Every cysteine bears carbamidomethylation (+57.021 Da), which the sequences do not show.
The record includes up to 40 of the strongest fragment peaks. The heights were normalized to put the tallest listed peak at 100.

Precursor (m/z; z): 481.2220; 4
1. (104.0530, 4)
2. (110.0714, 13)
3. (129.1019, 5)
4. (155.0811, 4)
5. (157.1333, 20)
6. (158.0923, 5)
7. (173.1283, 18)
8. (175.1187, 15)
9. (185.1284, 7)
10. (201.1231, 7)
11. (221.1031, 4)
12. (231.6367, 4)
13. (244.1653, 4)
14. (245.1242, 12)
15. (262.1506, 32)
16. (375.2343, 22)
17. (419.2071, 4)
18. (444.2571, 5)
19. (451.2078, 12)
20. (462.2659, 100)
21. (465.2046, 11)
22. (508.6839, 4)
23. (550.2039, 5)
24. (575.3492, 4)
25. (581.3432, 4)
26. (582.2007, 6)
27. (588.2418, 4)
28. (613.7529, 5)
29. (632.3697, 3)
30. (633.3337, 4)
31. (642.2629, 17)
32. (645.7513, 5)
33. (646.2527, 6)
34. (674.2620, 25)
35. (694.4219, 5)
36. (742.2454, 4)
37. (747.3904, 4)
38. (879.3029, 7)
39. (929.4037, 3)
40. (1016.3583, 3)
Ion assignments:
ion	m/z
y1	175.1187
y2	262.1506
y3	375.2343
y4	462.2659
y4²⁺	231.6367
y5	575.3492
y6	632.3697
y7	747.3904
b2	185.1284
b8	929.4037
b8²⁺	465.2046
b10²⁺	588.2418
b11²⁺	645.7513
b12²⁺	674.2620
y1-NH3	158.0923
y2-NH3	245.1242
y4-H2O	444.2571
b4-H2O	451.2078
a2	157.1333
internal-IS-CO	173.1283
internal-IS	201.1231
immonium M	104.0530
immonium H	110.0714
b11²⁺ iso1	646.2527
Match: AIM[Oxidation]HHEGHMDDGISLSR
Match confidence: 0.95
Modifications: oxidation on M3
Monoisotopic mass: 1920.8571 Da
Mass error: +1.0 ppm
Source protein: Ryanodine receptor 2 (RYR2, Q92736)
Residues: 391-407
Species: Homo sapiens
Precursor neutral mass: 1920.859 Da

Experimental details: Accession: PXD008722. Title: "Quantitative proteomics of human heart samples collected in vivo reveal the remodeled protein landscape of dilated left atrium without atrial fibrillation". In terms of species, the sample is from Homo sapiens. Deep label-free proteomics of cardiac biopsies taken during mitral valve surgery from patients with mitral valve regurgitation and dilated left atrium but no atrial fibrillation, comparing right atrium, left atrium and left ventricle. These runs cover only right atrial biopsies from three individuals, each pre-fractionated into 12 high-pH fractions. Sample conditions: material: right atrium biopsy; clinical group: mitral valve regurgitation; fraction: 3. The protease used was trypsin. The instrument in this experiment was Q Exactive; ions were fragmented by HCD.